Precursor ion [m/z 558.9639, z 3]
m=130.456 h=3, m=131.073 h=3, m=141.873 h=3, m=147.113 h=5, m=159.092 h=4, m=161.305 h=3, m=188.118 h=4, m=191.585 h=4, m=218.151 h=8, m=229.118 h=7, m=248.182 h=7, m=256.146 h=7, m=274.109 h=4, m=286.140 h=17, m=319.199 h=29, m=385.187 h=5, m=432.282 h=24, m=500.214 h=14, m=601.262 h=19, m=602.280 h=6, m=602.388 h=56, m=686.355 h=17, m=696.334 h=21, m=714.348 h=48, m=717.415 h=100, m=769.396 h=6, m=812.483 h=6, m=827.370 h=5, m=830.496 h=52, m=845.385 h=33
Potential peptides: {"TPWTDLMLDGLITAK": 0.99}
Modified residues: none | Elemental formula: C76H123N17O23S | Theoretical neutral mass: 1673.8698 Da | Error: +0.0 ppm | Backbone bonds with an ion: 10 of 14 | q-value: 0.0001 | Protein: Glycylpeptide N-tetradecanoyltransferase (LOC118279516, A0A2H1WVX7) | Residues: 404-418 | Order not fixed by the main ion series: T1-W3, T4-D5, G10-L11
Matched peaks: 147.113 [y1], 159.092 [W immonium], 218.151 [y2], 229.118 [int(DL)], 286.140 [int(LDG)], 319.199 [y3], 385.187 [b3], 432.282 [y4], 500.214 [int(PWTD)], 601.262 [b5], 602.388 [y6], 686.355 [a6], 696.334 [b6-H2O], 714.348 [b6], 717.415 [y7], 812.483 [y8-H2O], 827.370 [b7-H2O], 830.496 [y8], 845.385 [b7]

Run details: The study covers Spodoptera frugiperda and Trichoplusia ni. Conditions of this sample: strain: High Five; material: cells; extract: tryptic peptides, high pH reversed-phase prefractionated; method: MaxQuant Andromeda peak list, HCD FTMS. Protein digestion was performed with trypsin. The peak lists were processed by MaxQuant, which moves fragments of known charge to their 1+ m/z.